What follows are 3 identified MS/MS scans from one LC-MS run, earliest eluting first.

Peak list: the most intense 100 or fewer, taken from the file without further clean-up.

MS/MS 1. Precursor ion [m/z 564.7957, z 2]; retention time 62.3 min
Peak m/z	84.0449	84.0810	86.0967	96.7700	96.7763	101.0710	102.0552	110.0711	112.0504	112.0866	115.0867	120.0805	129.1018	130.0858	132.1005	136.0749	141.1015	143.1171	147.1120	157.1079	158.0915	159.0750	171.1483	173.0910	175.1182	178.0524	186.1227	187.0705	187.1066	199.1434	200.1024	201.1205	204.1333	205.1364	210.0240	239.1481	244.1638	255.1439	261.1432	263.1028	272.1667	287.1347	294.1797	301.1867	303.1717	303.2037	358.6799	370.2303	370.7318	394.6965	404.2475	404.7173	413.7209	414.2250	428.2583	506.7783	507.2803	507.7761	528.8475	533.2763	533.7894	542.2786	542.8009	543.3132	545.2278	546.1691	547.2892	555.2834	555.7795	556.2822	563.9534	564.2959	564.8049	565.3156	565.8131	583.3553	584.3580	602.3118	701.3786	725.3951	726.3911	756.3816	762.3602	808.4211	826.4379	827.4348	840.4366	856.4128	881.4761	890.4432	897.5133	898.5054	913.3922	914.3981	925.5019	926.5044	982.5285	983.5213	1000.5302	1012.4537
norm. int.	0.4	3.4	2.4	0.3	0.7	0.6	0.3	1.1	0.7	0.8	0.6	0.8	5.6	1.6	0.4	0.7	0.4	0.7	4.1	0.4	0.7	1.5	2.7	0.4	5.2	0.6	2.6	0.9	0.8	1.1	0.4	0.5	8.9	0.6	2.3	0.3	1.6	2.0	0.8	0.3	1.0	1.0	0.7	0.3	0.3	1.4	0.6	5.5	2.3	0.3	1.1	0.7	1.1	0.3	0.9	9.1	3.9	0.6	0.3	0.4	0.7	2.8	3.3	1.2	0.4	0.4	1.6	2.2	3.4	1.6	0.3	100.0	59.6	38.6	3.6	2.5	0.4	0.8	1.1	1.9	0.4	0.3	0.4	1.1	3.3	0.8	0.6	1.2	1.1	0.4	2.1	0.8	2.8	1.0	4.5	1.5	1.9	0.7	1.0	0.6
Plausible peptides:
#1 DASDRPLTPR picked at isotope +1 (very strong)
Assignments: imm(L/I) at 86.0967, imm(R-NH3) at 112.0866, y(1)-H2O at 157.1079, y(1)-NH3 at 158.0915, a(2) at 159.0750, y(1) at 175.1182, b(2) at 187.0705, y(2)-NH3 at 255.1439, y(2) at 272.1667, y(6)^2+ at 370.2303, y(6)^2+ isotope at 370.7318, y(9)^2+ at 506.7783, y(9)^2+ isotope at 507.2803, b(5) at 545.2278, prec-H2O^2+ at 555.2834, prec-NH3^2+ at 555.7795, prec-NH3^2+ isotope at 556.2822, y(5) at 583.3553, y(5) isotope at 584.3580, b(8) at 856.4128

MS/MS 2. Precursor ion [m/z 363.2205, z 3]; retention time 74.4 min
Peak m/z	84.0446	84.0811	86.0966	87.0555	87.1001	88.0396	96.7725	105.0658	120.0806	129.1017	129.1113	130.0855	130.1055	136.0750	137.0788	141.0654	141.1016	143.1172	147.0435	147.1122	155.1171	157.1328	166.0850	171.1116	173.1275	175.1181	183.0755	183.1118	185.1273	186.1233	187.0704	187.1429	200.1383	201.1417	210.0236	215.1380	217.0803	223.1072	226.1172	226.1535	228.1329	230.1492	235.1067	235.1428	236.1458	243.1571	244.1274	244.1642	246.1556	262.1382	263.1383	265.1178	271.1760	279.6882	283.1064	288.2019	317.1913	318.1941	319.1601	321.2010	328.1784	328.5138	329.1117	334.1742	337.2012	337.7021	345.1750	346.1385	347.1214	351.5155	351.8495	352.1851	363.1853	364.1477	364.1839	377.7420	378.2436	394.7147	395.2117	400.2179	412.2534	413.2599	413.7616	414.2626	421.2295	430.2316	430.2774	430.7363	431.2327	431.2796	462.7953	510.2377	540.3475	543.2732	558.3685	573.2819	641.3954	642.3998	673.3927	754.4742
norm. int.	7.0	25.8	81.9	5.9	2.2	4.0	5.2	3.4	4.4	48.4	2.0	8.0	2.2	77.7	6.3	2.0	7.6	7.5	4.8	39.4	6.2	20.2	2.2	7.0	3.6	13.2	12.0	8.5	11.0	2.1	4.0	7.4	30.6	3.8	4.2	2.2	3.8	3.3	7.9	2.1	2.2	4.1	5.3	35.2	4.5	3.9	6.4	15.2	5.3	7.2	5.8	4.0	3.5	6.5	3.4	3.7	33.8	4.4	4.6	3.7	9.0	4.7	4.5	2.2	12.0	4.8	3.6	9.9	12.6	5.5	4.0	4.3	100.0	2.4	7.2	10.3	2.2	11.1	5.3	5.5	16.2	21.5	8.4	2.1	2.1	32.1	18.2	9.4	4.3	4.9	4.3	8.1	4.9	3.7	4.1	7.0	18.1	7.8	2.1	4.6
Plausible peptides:
#1 YVALTKPAPK (very strong)
Assignments: imm(K-NH3) at 84.0811, imm(L/I) at 86.0966, imm(L/I) isotope at 87.1001, y(1)-H2O at 129.1017, y(1)-NH3 at 130.0855, y(1)-H2O isotope at 130.1055, imm(Y) at 136.0750, imm(Y) isotope at 137.0788, y(1) at 147.1122, y(2)-H2O at 226.1535, a(2) at 235.1428, a(2) isotope at 236.1458, y(2) at 244.1642, b(2) at 263.1383, y(6)^2+ at 321.2010, b(3) at 334.1742, y(7)^2+ at 377.7420, y(7)^2+ isotope at 378.2436, y(4) at 412.2534, y(8)^2+ at 413.2599, y(8)^2+ isotope at 413.7616, y(8)^2+ 2nd isotope at 414.2626, y(9)^2+ at 462.7953, y(5) at 540.3475, y(6) at 641.3954, y(6) isotope at 642.3998, y(7) at 754.4742

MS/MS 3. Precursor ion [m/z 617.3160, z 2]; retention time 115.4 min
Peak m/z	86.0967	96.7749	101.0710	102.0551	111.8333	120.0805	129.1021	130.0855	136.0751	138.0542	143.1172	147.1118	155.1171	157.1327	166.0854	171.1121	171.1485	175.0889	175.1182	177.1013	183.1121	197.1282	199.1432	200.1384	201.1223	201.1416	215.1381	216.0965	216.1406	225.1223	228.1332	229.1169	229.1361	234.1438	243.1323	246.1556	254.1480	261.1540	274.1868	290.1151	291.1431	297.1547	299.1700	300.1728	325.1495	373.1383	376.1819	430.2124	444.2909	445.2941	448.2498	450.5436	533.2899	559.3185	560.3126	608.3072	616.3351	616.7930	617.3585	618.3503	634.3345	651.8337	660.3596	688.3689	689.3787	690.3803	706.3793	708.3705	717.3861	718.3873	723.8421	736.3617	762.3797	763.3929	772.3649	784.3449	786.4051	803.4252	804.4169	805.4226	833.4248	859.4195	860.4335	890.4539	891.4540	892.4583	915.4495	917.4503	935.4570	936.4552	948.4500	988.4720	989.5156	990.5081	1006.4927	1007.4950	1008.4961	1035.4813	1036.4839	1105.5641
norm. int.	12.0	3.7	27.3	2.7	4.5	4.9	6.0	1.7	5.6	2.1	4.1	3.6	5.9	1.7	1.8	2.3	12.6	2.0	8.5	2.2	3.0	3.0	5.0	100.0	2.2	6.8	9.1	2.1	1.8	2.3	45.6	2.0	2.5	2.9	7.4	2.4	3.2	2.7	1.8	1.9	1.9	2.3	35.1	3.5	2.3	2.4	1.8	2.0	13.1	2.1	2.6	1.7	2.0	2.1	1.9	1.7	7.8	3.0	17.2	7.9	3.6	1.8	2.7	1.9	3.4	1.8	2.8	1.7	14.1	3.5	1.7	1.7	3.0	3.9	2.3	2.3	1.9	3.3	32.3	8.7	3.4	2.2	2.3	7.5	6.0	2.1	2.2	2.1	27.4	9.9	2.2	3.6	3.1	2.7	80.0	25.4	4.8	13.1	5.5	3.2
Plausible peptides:
#1 [Carbamidomethyl]-AVAMSGTDGLVR (strong)
Assignments: imm(L/I) at 86.0967, a(1) at 101.0710, int(VA-CO) at 143.1172, int(VA) at 171.1121, y(1) at 175.1182, a(2) at 200.1384, a(2) isotope at 201.1416, b(2) at 228.1332, b(2) isotope at 229.1361, y(2) at 274.1868, int(AMS) at 290.1151, b(3) at 299.1700, b(3) isotope at 300.1728, b(4) at 430.2124, y(4) at 444.2909, y(4) isotope at 445.2941, y(5) at 559.3185, prec-H2O^2+ at 608.3072, y(6) at 660.3596, y(7) at 717.3861, y(7) isotope at 718.3873, y(8)-H2O at 786.4051, y(8) at 804.4169, y(8) isotope at 805.4226, y(9)-H2O at 917.4503, y(9) at 935.4570, y(9) isotope at 936.4552, y(10) at 1006.4927, y(10) isotope at 1007.4950, y(10) 2nd isotope at 1008.4961, y(11) at 1105.5641

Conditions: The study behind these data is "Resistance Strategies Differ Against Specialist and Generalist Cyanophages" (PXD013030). Conditions of this sample: organism: Synechococcus; treatment: cyanophage infection. The digest was prepared with trypsin. Run on Q Exactive, fragmented with HCD.